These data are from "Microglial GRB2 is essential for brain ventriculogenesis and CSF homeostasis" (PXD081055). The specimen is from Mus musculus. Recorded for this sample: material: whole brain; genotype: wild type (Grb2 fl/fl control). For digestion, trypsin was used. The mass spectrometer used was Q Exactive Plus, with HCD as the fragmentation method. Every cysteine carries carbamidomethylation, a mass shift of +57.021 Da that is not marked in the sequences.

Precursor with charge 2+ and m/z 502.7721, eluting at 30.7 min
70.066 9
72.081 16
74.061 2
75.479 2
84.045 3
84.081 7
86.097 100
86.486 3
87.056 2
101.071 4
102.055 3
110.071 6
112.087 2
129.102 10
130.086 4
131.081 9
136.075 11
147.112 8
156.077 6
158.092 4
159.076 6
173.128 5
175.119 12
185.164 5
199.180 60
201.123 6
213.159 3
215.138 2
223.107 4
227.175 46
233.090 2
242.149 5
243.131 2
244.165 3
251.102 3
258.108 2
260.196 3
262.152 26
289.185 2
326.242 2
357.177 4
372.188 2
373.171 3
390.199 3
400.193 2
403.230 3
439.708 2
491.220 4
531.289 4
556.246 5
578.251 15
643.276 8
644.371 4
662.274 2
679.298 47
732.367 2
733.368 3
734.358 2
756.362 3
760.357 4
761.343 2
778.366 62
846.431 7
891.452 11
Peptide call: ILVTSNDSR (99%)
Formula: C41H73N13O16
Error: -0.2 ppm
Bonds covered: 7 of 8
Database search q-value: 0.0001
Protein's organism: Mus musculus
Stretches of unproven order: N6-D7
Peak identities:
175.12	y1
262.15	y2
491.22	y4
578.25	y5
679.30	y6
778.37	y7
891.45	y8
227.18	b2
326.24	b3
158.09	y1-NH3
662.27	y6-NH3
760.36	y7-H2O
761.34	y7-NH3
199.18	a2
173.13	int VT-CO
185.16	int LV-CO
201.12	int VT
213.16	int LV
72.08	imm. V
74.06	imm. T
86.10	imm. L/I
87.06	imm. N
112.09	imm. R-NH3